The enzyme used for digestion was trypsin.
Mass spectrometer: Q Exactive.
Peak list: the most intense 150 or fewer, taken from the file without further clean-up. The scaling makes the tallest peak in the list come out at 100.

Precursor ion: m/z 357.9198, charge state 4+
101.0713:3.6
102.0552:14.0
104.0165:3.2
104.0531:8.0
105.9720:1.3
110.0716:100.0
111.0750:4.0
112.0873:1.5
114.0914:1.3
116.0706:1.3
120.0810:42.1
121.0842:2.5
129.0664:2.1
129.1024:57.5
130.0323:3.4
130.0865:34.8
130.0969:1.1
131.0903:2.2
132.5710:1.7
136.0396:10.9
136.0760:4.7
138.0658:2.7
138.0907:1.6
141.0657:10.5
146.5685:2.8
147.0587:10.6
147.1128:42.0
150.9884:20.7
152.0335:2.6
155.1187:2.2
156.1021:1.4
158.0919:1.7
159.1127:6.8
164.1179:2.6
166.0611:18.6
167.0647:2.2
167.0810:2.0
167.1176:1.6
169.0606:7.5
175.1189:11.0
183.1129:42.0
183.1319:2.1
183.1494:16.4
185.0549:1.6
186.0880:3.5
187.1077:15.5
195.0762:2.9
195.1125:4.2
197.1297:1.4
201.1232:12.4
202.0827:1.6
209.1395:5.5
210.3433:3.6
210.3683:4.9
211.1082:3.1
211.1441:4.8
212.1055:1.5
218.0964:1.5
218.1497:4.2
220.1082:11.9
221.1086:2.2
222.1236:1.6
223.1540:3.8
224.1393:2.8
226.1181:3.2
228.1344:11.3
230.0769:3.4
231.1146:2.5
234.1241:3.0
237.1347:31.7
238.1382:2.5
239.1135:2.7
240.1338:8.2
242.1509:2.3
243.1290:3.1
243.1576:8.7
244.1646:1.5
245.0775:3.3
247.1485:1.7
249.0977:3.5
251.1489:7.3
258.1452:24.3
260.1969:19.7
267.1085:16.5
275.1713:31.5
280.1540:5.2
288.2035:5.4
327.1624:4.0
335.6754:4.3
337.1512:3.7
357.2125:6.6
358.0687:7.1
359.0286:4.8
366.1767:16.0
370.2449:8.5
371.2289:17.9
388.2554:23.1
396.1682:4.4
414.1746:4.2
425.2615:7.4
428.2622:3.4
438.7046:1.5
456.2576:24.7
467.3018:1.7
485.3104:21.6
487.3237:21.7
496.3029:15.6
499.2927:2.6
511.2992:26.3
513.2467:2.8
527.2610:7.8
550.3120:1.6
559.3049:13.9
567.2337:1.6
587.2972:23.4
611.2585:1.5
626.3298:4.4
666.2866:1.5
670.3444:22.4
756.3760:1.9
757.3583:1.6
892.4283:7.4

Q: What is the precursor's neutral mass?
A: Evaluating 4 × (m/z − 1.00728) gives 1427.650 Da.

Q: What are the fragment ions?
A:
m/z 147.1128: y1 +K
m/z 237.1347: b2 +VH
m/z 366.1767: b3 +E
m/z 513.2467: b4 +F
m/z 626.3298: b5 +L
m/z 892.4283: b7 +HE
m/z 129.1024: y1-18
m/z 130.0865: y1-17
m/z 258.1452: y2-18
m/z 209.1395: a2
m/z 396.1682: internal HEF-18
m/z 414.1746: internal HEF
m/z 527.2610: internal HEFL
m/z 102.0552: imm(E)
m/z 104.0531: imm(M)
m/z 110.0716: imm(H)
m/z 120.0810: imm(F)
m/z 111.0750: imm(H) 13C
m/z 121.0842: imm(F) 13C
m/z 131.0903: y1-17 13C
m/z 238.1382: b2 13C

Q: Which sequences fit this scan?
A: VHEFLHEM(ox)NEK, probability 99%